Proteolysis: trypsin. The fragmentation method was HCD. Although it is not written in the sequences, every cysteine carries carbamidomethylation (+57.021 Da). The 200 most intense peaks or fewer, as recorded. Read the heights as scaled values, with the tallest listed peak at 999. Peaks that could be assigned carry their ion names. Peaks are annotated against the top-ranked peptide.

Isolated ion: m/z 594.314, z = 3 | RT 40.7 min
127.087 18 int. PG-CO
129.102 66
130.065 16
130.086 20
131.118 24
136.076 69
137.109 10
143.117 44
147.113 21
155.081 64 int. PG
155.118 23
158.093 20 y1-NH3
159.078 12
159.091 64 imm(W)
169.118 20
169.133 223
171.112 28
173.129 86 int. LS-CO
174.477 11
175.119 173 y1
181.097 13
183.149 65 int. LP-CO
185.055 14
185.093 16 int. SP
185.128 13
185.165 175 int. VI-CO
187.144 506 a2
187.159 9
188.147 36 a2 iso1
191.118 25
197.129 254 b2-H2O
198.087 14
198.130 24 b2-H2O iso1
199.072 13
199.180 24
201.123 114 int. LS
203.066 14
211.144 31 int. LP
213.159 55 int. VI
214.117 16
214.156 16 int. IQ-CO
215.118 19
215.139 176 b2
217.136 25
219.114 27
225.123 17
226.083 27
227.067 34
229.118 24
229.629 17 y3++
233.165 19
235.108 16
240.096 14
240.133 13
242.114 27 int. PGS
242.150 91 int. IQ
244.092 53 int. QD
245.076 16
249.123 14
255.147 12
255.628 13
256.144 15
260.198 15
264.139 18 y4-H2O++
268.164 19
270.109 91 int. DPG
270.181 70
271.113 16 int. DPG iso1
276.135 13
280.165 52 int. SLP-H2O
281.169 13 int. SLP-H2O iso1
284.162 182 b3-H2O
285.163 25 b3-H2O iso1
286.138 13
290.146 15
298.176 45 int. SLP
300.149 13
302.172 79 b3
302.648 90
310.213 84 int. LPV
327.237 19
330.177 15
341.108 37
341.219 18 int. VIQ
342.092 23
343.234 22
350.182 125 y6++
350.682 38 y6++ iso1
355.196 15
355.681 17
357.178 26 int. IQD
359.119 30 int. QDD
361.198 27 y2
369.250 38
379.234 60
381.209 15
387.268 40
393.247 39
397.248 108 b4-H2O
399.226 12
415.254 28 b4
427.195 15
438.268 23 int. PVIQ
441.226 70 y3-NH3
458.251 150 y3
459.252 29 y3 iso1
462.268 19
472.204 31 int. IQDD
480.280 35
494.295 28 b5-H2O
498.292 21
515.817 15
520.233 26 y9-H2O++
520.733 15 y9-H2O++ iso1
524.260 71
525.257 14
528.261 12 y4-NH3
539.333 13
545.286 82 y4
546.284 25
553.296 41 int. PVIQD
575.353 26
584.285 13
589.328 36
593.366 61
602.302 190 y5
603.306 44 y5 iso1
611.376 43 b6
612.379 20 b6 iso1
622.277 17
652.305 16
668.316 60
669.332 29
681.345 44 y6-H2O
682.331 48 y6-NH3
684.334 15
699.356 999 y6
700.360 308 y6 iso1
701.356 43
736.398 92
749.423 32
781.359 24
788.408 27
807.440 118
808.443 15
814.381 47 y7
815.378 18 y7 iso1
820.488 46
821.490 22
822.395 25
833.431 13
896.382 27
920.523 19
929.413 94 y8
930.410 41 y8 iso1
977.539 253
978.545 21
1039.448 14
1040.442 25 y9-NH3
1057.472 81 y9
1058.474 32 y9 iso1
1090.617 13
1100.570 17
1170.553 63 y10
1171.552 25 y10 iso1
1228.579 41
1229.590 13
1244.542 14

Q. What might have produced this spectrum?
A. TLSLPVIQDDPGSPWR
Confidence: 99%
Competing matches: none found

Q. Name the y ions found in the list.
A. y1, y2, y3, y4, y5, y6, y7, y8, y9 and y10.

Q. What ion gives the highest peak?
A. m/z 699.356 = y6; the last 6 residues (PGSPWR), charge 1+.

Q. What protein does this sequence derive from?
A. long-chain-fatty-acid--CoA ligase (EmuJ_000376500, A0A068XW80), residues 61 to 76.